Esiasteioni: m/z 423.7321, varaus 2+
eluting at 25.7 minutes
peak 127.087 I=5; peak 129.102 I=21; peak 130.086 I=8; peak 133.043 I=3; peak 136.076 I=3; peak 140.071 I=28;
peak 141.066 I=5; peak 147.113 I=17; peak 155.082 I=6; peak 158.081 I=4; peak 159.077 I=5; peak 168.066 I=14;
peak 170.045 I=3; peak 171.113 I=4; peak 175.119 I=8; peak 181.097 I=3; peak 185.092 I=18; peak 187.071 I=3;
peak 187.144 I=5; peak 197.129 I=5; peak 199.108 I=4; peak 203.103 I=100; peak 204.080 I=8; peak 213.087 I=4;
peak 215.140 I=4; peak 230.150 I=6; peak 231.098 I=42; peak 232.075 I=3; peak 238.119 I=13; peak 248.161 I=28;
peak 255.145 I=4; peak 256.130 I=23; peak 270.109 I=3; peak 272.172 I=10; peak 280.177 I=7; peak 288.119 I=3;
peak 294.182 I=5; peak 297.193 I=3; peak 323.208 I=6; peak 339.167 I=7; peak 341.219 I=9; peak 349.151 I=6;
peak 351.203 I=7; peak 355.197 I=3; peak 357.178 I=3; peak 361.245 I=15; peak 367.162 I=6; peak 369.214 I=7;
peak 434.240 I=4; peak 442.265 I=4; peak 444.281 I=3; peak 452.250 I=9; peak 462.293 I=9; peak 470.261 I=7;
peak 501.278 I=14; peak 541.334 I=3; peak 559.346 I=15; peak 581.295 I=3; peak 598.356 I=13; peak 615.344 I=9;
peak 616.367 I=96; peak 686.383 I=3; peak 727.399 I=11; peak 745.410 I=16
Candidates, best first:
1. TEGPTLTK (prob. 99%)
PTMs: none; Molecular formula: C36H63N9O14; Precursor error: +0.2 ppm; Explained intensity: 71%; Neutral mass: 845.450 Da; Residues the ladder does not order: none
Interpreted peaks: 147.113 = y1, 248.161 = y2, 361.245 = y3, 462.293 = y4, 559.346 = y5, 280.177 = y5²⁺, 616.367 = y6, 745.410 = y7, 231.098 = b2, 288.119 = b3, 129.102 = y1-H2O, 130.086 = y1-NH3, 230.150 = y2-H2O, 444.281 = y4-H2O, 541.334 = y5-H2O, 598.356 = y6-H2O, 727.399 = y7-H2O, 213.087 = b2-H2O, 270.109 = b3-H2O, 367.162 = b4-H2O, 581.295 = b6-H2O, 203.103 = a2, 127.087 = internal-GP-CO, 155.082 = internal-GP, 159.077 = internal-EG-CO, 171.113 = internal-PT-CO, 181.097 = internal-PT-H2O, 187.071 = internal-EG, 187.144 = internal-TL-CO, 197.129 = internal-TL-H2O, 199.108 = internal-PT, 215.140 = internal-TL, 238.119 = internal-GPT-H2O, 256.130 = internal-GPT, 369.214 = internal-GPTL

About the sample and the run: The sample was sourced from Homo sapiens. For digestion, trypsin was used. Tandem mass spectra were obtained by HCD.